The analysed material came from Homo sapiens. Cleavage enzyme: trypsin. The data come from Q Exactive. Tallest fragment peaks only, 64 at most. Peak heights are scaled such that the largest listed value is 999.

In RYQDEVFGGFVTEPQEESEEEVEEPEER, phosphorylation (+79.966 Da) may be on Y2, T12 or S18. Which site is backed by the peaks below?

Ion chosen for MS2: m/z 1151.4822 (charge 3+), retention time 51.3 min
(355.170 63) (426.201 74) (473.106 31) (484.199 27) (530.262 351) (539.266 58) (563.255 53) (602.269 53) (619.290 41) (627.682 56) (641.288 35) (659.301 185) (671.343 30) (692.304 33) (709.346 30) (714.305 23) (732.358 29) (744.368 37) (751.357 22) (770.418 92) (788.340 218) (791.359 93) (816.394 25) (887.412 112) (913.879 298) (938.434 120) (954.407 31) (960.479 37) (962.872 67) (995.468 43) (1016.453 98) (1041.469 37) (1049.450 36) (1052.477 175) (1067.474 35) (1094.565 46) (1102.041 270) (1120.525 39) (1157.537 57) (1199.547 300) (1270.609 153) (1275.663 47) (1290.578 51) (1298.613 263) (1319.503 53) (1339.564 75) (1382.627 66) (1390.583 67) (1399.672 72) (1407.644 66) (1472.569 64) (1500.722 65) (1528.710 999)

The assignment to S18 agrees with y15++ at 962.872, b12+ at 1399.672 and b13+ at 1528.710, while the assignment to T12 does not. With the modification on S18 there is a fit to b10+ at 1199.547, b11+ at 1298.613 and b13+ at 1528.710; with it on Y2 there is not. The modification resides on S18; written in full, RYQDEVFGGFVTEPQEES[Phospho]EEEVEEPEER.

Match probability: 99%
Identified fragments: 530.262 [y4+]; 659.301 [y5+]; 788.340 [y6+]; 887.412 [y7+]; 1016.453 [y8+]; 962.872 [y15++]; 563.255 [b4+]; 692.304 [b5+]; 791.359 [b6+]; 938.434 [b7+]; 995.468 [b8+]; 1052.477 [b9+]; 1199.547 [b10+]; 1298.613 [b11+]; 1399.672 [b12+]; 1528.710 [b13+]; 641.288 [y5-H2O+]; 913.879 [y15-H3PO4++]; 1382.627 [b12-NH3+]; 1500.722 [a13+]